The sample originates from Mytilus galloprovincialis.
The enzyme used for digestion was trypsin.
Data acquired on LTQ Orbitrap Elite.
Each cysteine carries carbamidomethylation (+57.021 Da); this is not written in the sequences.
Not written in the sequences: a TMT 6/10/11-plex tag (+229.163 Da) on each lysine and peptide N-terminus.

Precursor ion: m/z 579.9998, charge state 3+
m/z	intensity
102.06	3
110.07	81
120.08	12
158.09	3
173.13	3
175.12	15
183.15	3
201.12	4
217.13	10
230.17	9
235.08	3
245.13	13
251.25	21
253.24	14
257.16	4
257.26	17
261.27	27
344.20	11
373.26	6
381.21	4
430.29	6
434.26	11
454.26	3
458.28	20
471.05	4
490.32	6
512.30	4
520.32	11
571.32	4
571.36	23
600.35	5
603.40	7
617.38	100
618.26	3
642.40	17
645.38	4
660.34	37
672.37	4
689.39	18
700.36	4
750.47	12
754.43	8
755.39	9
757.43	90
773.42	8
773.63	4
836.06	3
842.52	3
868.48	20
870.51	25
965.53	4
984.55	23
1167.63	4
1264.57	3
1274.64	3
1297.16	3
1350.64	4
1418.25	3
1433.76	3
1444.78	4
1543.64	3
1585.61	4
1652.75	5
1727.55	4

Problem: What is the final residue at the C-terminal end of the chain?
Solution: Arginine (R).

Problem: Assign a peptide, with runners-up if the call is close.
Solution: DILADINHPFVVR - 99%

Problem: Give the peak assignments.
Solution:
ion	m/z
imm(H)	110.07
imm(F)	120.08
y1-NH3	158.09
y1	175.12
int(PF-CO)	217.13
whole tag	230.17
int(PF)	245.13
y2-NH3	257.16
int(PFV)	344.20
y3	373.26
a2	430.29
b2	458.28
y4	520.32
b3	571.36
y5-NH3	600.35
y5	617.38
b4	642.40
y6	754.43
b5	757.43
a6	842.52
y7	868.48
b6	870.51
b7	984.55
y10	1167.63

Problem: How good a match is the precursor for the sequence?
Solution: Computed m/z 579.9998, giving 0.0 ppm error.

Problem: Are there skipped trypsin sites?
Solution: Zero.